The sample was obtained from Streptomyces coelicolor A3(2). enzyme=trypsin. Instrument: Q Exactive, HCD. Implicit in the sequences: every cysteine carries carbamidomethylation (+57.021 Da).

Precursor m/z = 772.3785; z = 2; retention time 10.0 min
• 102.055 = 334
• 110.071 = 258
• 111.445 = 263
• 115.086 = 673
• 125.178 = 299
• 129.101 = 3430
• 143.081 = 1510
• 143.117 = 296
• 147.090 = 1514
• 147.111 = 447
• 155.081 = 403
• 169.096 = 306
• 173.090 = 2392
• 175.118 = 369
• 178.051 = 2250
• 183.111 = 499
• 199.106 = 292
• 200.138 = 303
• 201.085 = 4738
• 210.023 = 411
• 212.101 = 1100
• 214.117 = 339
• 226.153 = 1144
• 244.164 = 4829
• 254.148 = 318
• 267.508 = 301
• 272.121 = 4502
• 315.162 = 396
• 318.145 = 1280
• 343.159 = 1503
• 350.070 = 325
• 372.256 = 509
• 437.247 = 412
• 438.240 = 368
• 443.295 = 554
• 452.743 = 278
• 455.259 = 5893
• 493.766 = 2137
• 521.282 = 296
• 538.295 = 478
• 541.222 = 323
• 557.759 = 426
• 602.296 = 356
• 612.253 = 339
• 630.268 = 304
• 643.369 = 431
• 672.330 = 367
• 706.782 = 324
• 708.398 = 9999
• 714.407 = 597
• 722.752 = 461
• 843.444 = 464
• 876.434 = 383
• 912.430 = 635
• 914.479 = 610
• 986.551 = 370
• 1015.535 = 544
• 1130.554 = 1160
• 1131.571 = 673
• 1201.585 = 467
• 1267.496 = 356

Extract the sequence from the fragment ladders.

Taking the precursor at m/z 772.3785 with its charge of 2+, we get a neutral mass of 1542.742 Da.

Reading from the C-terminal end, the y series starts at water plus a proton (19.018):
y1 147.111: +128.093 = K
y2 244.164: +97.053 = P
y3 372.256: +128.092 = K
y4 443.295: +71.039 = A
y6 643.369: +200.074 = a gap that may be A + E (this step gives no order)
y7 714.407: +71.038 = A
y8 843.444: +129.037 = E
y9 914.479: +71.035 = A
y10 1015.535: +101.056 = T
y11 1130.554: +115.019 = D
y12 1201.585: +71.031 = A
Remainder from the last y ion to MH+: 342.16 = a gap that may be R + W (this step gives no order)

b ladder, read from the N-terminal end, beginning with a proton (1.007):
b2 201.085: +200.078 = a gap that may be A + E (this step gives no order)
b3 272.121: +71.036 = A
b4 343.159: +71.038 = A
b? 630.268: +287.109 = a gap that may be T + W (this step gives no order)

Together the steps give <200.078>AAADTAEA<200.074>AKPK, with each open stretch written as its mass.

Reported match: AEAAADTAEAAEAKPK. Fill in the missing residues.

Gap 200.078 -> AE (200.080)
Gap 200.074 -> AE (200.080)
Total: 1542.753 Da calculated, 1542.742 Da from the precursor.

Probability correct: 99%
Marked peaks: imm. E = 102.055, y1-H2O = 129.101, y1 = 147.111, a2 = 173.090, b2 = 201.085, internal-AAA = 214.117, y2-H2O = 226.153, y2 = 244.164, b3 = 272.121, a4 = 315.162, b4 = 343.159, y3 = 372.256, y4 = 443.295, b7-H2O = 612.253, b7 = 630.268, y6 = 643.369, y14^2+ = 672.330, y7 = 714.407, y8 = 843.444, y9 = 914.479, y10 = 1015.535, y11 = 1130.554, y12 = 1201.585